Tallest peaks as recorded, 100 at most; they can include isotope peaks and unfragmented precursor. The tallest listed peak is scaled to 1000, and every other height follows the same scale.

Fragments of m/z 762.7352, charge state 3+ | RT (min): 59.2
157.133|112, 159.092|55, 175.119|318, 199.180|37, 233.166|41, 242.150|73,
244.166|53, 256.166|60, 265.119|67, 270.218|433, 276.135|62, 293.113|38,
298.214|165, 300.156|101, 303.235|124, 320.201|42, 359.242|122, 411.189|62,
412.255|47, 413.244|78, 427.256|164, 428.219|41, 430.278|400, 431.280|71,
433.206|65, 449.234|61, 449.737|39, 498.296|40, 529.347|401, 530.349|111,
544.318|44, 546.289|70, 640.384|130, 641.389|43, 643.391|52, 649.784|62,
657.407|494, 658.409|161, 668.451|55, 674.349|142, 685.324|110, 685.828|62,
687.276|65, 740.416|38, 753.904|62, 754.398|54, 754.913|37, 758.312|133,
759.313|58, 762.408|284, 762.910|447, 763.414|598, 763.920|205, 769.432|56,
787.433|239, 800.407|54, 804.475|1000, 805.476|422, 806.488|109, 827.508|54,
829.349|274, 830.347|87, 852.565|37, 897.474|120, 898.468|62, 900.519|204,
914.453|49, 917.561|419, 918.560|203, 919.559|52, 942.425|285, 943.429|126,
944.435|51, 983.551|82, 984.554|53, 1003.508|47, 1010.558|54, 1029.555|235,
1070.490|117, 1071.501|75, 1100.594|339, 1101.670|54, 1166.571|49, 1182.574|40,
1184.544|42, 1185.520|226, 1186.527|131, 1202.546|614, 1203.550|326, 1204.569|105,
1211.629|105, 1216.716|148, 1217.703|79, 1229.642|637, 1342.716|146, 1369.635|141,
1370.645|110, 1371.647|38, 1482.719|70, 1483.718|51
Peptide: YEQEHAAIQDK[Propionyl]LFQVAK[Propionyl]R (probable)
Formula: C103H160N28O31
Precursor mass error: +1.5 ppm
Matched intensity: 53%
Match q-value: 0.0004
Measured neutral mass: 2285.184 Da
Order taken from the database: Y1-E2, Q3-H5
Ion assignments: 804.475 y6, 657.407 y5, 270.218 int K[Propionyl]L-28, 805.476 y6 isotope, 917.561 y7, 529.347 y4, 430.278 y3, 175.119 y1, 942.425 b8, 829.349 b7, 1185.520 b10, 918.560 y7 isotope, 298.214 int K[Propionyl]L, 658.409 y5 isotope, 1216.716 y9, 1369.635 b11, 758.312 b6, 1186.527 b10 isotope, 640.384 y5-17, 943.429 b8 isotope, 359.242 y2, 1070.490 b9, 530.349 y4 isotope, 1370.645 b11 isotope, 685.324 b11^2+, 300.156 int DK[Propionyl], 830.347 b7 isotope, 413.244 int DK[Propionyl]L, 1071.501 b9 isotope, 242.150 int IQ, 431.280 y3 isotope, 1482.719 b12, 265.119 a2, 687.276 b5, 685.828 b11^2+ isotope, 276.135 int FQ, 256.166 int AK[Propionyl], 759.313 b6 isotope, 1101.670 y8, 919.559 y7 2nd isotope, 1483.718 b12 isotope, 944.435 b8 2nd isotope, 641.389 y5-17 isotope, 1371.647 b11 2nd isotope, 293.113 b2

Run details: organism=Homo sapiens. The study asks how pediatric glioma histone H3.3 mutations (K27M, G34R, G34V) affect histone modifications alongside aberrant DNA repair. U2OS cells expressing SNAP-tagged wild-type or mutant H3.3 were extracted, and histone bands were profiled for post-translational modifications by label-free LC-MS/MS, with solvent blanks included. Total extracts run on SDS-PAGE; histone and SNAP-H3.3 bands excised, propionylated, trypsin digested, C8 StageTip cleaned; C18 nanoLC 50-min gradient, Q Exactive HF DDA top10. Experimental condition: strain: U2OS; material: cells (histone gel bands from total extract). The digesting enzyme was trypsin. Instrument used: Q Exactive HF. Fragmentation used: HCD.